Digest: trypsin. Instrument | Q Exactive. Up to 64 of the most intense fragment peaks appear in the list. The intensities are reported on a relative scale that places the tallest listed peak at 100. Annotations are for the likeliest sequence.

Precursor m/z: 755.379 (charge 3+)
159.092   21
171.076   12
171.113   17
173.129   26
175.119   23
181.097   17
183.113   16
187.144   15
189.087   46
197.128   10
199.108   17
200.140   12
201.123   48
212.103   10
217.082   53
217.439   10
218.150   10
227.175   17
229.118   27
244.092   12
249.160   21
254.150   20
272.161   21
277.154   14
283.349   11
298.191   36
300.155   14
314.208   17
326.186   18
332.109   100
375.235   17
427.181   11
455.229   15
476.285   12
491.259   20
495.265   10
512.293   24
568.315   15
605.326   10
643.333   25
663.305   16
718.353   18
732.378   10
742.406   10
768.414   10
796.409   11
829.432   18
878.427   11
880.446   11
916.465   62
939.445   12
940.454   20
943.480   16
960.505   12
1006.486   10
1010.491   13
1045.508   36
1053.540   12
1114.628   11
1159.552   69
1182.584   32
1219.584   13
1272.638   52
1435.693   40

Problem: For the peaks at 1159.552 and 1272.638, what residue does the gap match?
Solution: Between the peaks lies a gap of 113.086, matching leucine or isoleucine (L/I), for which the residue mass is 113.084.

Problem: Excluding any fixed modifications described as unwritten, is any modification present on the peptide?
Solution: No, none.

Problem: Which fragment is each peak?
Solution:
ion	m/z
y1 +R	175.119
y3 +SL	375.235
y4 +H	512.293
y5 +M	643.333
y6 +V	742.406
y8 +SS	916.465
y9 +E	1045.508
y10 +N	1159.552
y11 +L	1272.638
y12^2 +Y	718.353
b2 +SE	217.082
b3 +D	332.109
b8	829.432
b13	1435.693
y4-17	495.265
b4-18	427.181
a2	189.087
internal-SL-28	173.129
internal-SL-18	183.113
internal-SL	201.123
internal-LL	227.175
internal-DL	229.118
internal-NE	244.092
internal-LY-28	249.160
internal-LAS-18	254.150
internal-LAS	272.161
internal-LY	277.154
internal-DLA	300.155
internal-SLL	314.208

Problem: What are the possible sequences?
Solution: SEDLASLLYLNESSVMHSLR
ID confidence: 0.99
Could also be: -

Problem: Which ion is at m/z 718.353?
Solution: m/z 718.353 = y12^2; the last 12 residues (YLNESSVMHSLR), charge 2+.

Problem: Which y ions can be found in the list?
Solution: y1, y3, y4, y5, y6, y8, y9, y10, y11 and y12.

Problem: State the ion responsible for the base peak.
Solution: Peak m/z 332.109 -> b3: the first 3 residues (SED), charge 1+.